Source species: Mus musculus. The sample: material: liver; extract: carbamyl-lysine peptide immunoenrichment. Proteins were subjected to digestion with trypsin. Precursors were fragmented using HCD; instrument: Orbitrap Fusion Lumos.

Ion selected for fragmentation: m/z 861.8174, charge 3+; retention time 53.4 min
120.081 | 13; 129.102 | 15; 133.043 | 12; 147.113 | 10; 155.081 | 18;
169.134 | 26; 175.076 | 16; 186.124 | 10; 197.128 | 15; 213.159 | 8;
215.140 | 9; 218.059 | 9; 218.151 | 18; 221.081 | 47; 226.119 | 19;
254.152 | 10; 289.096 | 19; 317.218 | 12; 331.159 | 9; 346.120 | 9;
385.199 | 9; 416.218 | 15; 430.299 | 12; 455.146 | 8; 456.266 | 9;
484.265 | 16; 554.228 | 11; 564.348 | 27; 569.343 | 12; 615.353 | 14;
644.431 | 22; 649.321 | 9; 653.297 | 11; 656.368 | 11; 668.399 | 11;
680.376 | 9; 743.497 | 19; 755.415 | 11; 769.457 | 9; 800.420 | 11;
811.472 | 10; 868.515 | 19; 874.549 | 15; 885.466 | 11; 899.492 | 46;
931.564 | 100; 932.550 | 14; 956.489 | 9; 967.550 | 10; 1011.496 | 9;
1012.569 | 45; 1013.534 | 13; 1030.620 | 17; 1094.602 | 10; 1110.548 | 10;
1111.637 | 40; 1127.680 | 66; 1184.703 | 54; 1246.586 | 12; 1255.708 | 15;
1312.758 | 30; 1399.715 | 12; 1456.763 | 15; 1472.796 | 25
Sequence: GSVSLGNK[Carbamidomethyl]VLVC[Carbamidomethyl]GAGPVGMVTLLVAK
ID confidence: medium
Precursor neutral mass: 2582.430 Da
Fragment matches: y9 at 931.564, y11 at 1127.680, y12 at 1184.703, b9 at 899.492, b10 at 1012.569, b11 at 1111.637, y14 at 1312.758, y11^2 at 564.348, int(PV-28) at 169.134, y15 at 1472.796, y6 at 644.431, y7 at 743.497, b3-18 at 226.119, int(C[Carbamidomethyl]GA) at 289.096, y2 at 218.151, int(GP) at 155.081, y10 at 1030.620, b15 at 1456.763, y8 at 874.549, int(PV) at 197.128, y1-18 at 129.102, y4 at 430.299, b14 at 1399.715, imm. C(cam) at 133.043, y3 at 317.218, b8 at 800.420, y1 at 147.113, b11-17 at 1094.602, int(TL) at 215.140, int(C[Carbamidomethyl]G) at 218.059, b4 at 331.159, int(VL) at 213.159